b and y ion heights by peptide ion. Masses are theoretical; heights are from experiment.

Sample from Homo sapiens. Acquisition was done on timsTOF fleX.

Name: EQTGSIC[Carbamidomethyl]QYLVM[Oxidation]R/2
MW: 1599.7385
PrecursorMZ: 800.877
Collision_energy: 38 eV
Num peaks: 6
985.459 100 y7
1067.446 43 b9
1098.543 57 y8
1180.530 21 b10
1185.575 25 y9
1242.597 24 y10

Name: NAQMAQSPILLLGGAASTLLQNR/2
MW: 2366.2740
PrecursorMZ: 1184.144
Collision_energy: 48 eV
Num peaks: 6
902.505 100 y8
941.451 73 b9
1030.564 44 y10
1054.535 87 b10
1087.585 71 y11
1200.670 50 y12

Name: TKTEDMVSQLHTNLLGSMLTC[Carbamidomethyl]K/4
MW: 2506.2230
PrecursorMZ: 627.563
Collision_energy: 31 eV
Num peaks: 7
799.896 100 b14^2+
851.934 62 y15^2+
884.949 42 b16^2+
892.408 38 b8
901.469 31 y16^2+
928.465 77 b17^2+
1022.537 10 y9